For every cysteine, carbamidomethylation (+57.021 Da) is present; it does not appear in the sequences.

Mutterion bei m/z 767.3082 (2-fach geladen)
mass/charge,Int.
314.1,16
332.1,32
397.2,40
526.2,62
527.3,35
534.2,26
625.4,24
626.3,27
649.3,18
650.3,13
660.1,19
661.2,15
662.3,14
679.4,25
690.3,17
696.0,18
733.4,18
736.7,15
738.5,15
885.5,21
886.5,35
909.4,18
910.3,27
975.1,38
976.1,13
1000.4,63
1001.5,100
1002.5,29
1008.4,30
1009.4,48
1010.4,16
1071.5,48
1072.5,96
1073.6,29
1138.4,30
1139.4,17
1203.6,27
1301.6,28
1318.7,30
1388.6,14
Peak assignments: 397.2 -> y3, 526.2 -> y4, 625.4 -> y5, 885.5 -> y7, 1000.4 -> y8, 1071.5 -> y9, 332.1 -> b3, 534.2 -> b5, 649.3 -> b6, 909.4 -> b8, 1008.4 -> b9, 314.1 -> b3-H2O
Top hit: DTDMADEMVQ[Deamidated]YSK - high
PTMs: deamidation on Q10
Calculated mass: 1532.6011 Da
Error: +0.5 ppm
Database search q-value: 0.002
Precursor neutral mass: 1532.602 Da
Residues whose order the peaks leave open: D1-D3, E7-M8, Y11-K13

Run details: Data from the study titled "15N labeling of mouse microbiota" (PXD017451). Sample details: organism: Mus musculus gut microbiota; material: stool; treatment: 15N-labelled diet; mixture: labelled sample plus unlabelled day 0 reference. Peptides were generated by digestion with trypsin. MS instrument: LTQ Orbitrap Elite | fragmentation: CID. Fragment m/z values are accurate only to about 0.5.